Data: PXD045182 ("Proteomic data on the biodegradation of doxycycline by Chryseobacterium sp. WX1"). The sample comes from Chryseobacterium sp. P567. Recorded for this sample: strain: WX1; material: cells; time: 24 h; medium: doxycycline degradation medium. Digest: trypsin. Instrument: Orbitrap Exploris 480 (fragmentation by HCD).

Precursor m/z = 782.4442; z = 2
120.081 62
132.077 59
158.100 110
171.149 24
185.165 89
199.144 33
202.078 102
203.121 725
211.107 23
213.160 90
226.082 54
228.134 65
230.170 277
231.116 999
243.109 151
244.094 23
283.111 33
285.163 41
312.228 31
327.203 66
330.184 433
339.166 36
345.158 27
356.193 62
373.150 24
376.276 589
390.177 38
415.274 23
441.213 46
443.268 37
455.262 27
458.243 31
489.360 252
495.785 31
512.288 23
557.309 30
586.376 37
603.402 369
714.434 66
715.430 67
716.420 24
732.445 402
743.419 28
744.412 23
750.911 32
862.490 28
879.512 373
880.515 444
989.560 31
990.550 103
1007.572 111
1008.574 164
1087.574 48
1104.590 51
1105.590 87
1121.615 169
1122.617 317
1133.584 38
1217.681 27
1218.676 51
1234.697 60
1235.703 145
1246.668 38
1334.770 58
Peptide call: MVVLNQFENLK[TMT6plex], 99%
Modified residues: a TMT 6/10/11-plex tag on K11
Monoisotopic mass: 1562.8693 Da
Precursor error: +2.9 ppm
Cleavages seen: 9 of 10
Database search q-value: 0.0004
Protein: TetR/AcrR family transcriptional regulator (EU348_21140, A0A411DT59)
Protein positions: 94-104
Order taken from the database: M1-V2
Ion assignments: F immonium 120.081, int(VV-CO) 171.149, int(VL-CO) 185.165, int(VV) 199.144, a2+ 203.121, int(VL) 213.160, int(EN-H2O) 226.082, int(LN) 228.134, intact tag 230.170, b2+ 231.116, int(NQ) 243.109, int(EN) 244.094, int(VVL) 312.228, int(VLN) 327.203, b3+ 330.184, int(LNQ) 356.193, y1+ 376.276, int(NQF) 390.177, a4+ 415.274, b4+ 443.268, int(VLNQ) 455.262, y2+ 489.360, b5+ 557.309, y3-NH3+ 586.376, y3+ 603.402, y4-H2O+ 714.434, y4+ 732.445, y5-NH3+ 862.490, y5+ 879.512, y6-H2O+ 989.560, y6-NH3+ 990.550, y6+ 1007.572, y7-NH3+ 1104.590, y7+ 1121.615, y8-NH3+ 1217.681, y8+ 1234.697